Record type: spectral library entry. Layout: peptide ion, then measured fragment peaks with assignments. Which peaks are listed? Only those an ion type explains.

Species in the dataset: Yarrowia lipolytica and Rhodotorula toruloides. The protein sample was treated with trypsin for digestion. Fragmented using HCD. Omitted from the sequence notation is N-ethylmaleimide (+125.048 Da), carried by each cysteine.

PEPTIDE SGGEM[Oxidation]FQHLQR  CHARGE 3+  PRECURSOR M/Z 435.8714
[110.071,29%] (imm(H)), [117.066,46%] (a2),
[120.080,18%] (imm(F)), [145.060,45%] (b2),
[175.119,55%] (y1), [303.178,29%] (y2),
[387.854,20%] (y9(3+)), [414.729,32%] (y6(2+)),
[416.262,46%] (y3), [456.248,30%] (y7-64(2+)),
[488.246,69%] (y7(2+)), [543.762,19%] (y8-18(2+)),
[549.278,59%] (y9-64(2+)), [552.771,32%] (y8(2+)),
[553.320,71%] (y4), [577.790,64%] (y10-64(2+)),
[581.280,73%] (y9(2+)), [600.784,18%] (y10-18(2+)),
[609.790,100%] (y10(2+)), [681.381,47%] (y5),
[828.450,46%] (y6)
P(correct): 99%

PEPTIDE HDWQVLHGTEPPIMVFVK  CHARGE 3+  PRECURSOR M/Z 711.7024
[110.070,79%] (imm(H)), [120.080,31%] (imm(F)),
[129.101,12%] (y1-18), [130.085,8%] (y1-17),
[147.111,24%] (y1), [246.180,13%] (y2),
[253.092,44%] (b2), [393.248,20%] (y3),
[439.237,11%] (internal PPIM), [458.723,39%] (b7(2+)),
[465.777,47%] (y8(2+)), [487.235,28%] (b8(2+)),
[528.750,9%] (b9-18(2+)), [537.756,20%] (b9(2+)),
[567.233,10%] (b4), [593.273,28%] (b10-18(2+)),
[602.280,80%] (b10(2+)), [623.364,9%] (y5),
[641.803,10%] (b11-18(2+)), [650.805,25%] (b11(2+)),
[666.303,29%] (b5), [668.861,9%] (y12-18(2+)),
[677.860,26%] (y12(2+)), [699.331,13%] (b12(2+)),
[705.698,92%] (parent-18(3+)), [746.868,9%] (b13-18(2+)),
[751.384,11%] (a6), [755.875,70%] (b13(2+)),
[779.383,42%] (b6), [812.397,13%] (b14-18(2+)),
[821.395,85%] (b14(2+)), [833.496,17%] (y7),
[870.929,52%] (b15(2+)), [916.444,9%] (b7),
[930.546,100%] (y8), [941.007,54%] (y16(2+)),
[944.467,14%] (b16(2+)), [998.521,48%] (y17(2+)),
[1059.589,21%] (y9), [1160.633,13%] (y10),
[1203.557,28%] (b10), [1217.660,63%] (y11),
[1354.714,14%] (y12)
P(correct): 99%

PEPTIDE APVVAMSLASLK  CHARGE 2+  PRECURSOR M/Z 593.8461
[141.101,23%] (a2), [147.112,5%] (y1),
[169.096,37%] (b2), [169.132,22%] (internal PV-28),
[197.127,22%] (internal PV), [268.164,37%] (b3),
[296.196,15%] (internal PVV), [339.238,13%] (a4),
[347.227,11%] (y3), [367.233,26%] (b4),
[418.266,6%] (y4), [438.270,10%] (b5),
[558.327,38%] (y11(2+)), [618.380,18%] (y6),
[749.422,37%] (y7), [820.459,95%] (y8),
[919.525,100%] (y9), [1018.596,46%] (y10)
P(correct): 99%

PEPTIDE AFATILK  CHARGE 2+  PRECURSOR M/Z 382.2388
[120.080,98%] (imm(F)), [129.102,8%] (y1-18),
[130.086,6%] (y1-17), [145.096,1%] (internal AT-28),
[147.112,14%] (y1), [173.092,3%] (internal AT),
[187.144,4%] (internal TI-28), [191.118,100%] (a2),
[199.180,2%] (internal IL-28), [215.139,5%] (internal TI),
[219.113,20%] (b2), [227.175,2%] (internal IL),
[242.186,5%] (y2-18), [260.197,31%] (y2),
[268.165,39%] (internal ATI-18), [286.176,8%] (internal ATI),
[290.150,2%] (b3), [302.150,3%] (internal FAT-18),
[320.160,4%] (internal FAT), [328.224,2%] (internal TIL),
[337.716,3%] (y6-18(2+)), [346.721,3%] (y6(2+)),
[373.187,1%] (b4-18), [373.281,9%] (y3),
[399.261,5%] (internal ATIL), [433.246,2%] (internal FATI),
[456.317,1%] (y4-18), [474.328,17%] (y4),
[527.355,10%] (y5-18), [545.365,75%] (y5),
[674.427,2%] (y6-18), [692.433,17%] (y6)
P(correct): 99%

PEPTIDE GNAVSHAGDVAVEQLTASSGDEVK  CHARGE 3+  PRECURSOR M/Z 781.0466
[129.065,3%] (internal AG), [147.112,5%] (y1),
[171.112,3%] (internal AV), [229.118,4%] (internal VE),
[240.097,10%] (internal EQ-18), [243.108,4%] (b3),
[246.181,6%] (y2), [258.107,9%] (internal EQ),
[357.176,5%] (internal VEQ), [375.223,3%] (y3),
[454.714,4%] (b10(2+)), [481.725,5%] (b11-17(2+)),
[490.236,17%] (b11(2+)), [539.768,12%] (b12(2+)),
[547.272,12%] (y5), [558.780,6%] (y11-18(2+)),
[566.270,3%] (b6), [595.282,3%] (b13-18(2+)),
[604.290,11%] (b13(2+)), [634.304,19%] (y6),
[637.305,5%] (b7), [668.318,12%] (b14(2+)),
[721.337,44%] (y7), [724.859,10%] (b15(2+)),
[766.381,3%] (b16-18(2+)), [774.362,3%] (y8-18),
[775.043,8%] (parent-18(3+)), [792.373,41%] (y8),
[801.896,3%] (b17-18(2+)), [809.354,9%] (b9),
[875.413,5%] (y9-18), [893.421,100%] (y9),
[908.422,21%] (b10), [979.460,57%] (b11),
[988.494,4%] (y10-18), [1006.505,34%] (y10),
[1050.526,4%] (a12), [1078.528,43%] (b12),
[1116.554,4%] (y11-18), [1117.539,7%] (y11-17),
[1134.563,15%] (y11), [1207.570,27%] (b13),
[1245.592,5%] (y12-18), [1263.608,15%] (y12),
[1335.629,12%] (b14), [1448.717,3%] (b15)
P(correct): 99%